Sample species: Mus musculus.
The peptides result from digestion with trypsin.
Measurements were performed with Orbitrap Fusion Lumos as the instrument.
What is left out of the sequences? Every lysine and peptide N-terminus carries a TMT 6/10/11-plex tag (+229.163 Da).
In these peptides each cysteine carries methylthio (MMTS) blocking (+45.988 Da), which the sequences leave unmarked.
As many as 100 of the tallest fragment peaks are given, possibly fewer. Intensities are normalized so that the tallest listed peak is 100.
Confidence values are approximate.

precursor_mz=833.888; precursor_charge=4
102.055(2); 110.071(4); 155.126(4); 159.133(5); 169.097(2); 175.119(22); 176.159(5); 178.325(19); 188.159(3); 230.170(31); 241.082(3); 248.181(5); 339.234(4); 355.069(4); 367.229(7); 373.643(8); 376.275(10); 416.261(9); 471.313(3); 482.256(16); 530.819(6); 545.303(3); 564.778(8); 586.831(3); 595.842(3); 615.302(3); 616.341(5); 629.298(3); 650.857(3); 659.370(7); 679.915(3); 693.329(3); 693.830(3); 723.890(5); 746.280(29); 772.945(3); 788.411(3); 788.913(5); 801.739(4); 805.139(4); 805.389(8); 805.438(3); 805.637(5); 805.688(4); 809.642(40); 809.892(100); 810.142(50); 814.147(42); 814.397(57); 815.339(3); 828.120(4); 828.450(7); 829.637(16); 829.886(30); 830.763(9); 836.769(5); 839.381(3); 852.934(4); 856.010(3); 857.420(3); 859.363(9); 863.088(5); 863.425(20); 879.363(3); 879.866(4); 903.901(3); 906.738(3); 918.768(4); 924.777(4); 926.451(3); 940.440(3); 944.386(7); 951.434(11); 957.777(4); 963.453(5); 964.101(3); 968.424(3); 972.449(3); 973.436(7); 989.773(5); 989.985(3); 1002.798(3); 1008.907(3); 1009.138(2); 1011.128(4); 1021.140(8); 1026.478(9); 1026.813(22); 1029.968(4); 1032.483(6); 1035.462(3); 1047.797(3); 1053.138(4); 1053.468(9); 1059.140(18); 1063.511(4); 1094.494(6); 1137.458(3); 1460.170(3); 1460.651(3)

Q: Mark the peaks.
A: imm E 102.055, imm H 110.071, y1 175.119, cleaved tag 230.170, a1 339.234, b1 367.229, b4++ 373.643, y3 416.261, b2 482.256, y7++ 530.819, y4 545.303, b7++ 564.778, y8-NH3++ 586.831, y5 616.341, b8++ 629.298, y9-NH3++ 650.857, y9++ 659.370, b9++ 693.329, b9++ 13C 693.830, y10++ 723.890, b4 746.280, y11++ 788.411, y11++ 13C 788.913, parent-NH3++++ 829.637, parent-NH3++++ 13C 829.886, y12++ 852.934, b5 859.363, y18+++ 863.088, b11++ 879.363, b11++ 13C 879.866, b6 972.449, y14-NH3++ 1029.968, b21+++ 1053.468, y15-NH3++ 1094.494

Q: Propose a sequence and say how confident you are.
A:
  HDCDLLREQY(ph)EEEQESKAELQR: probable, 95%

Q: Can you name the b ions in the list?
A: b1, b2, b4, b5, b6, b7, b8, b9, b11 and b21.

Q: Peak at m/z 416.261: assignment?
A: The peak at m/z 416.261 is the ion y3, which here means the last 3 residues (LQR), charge 1+.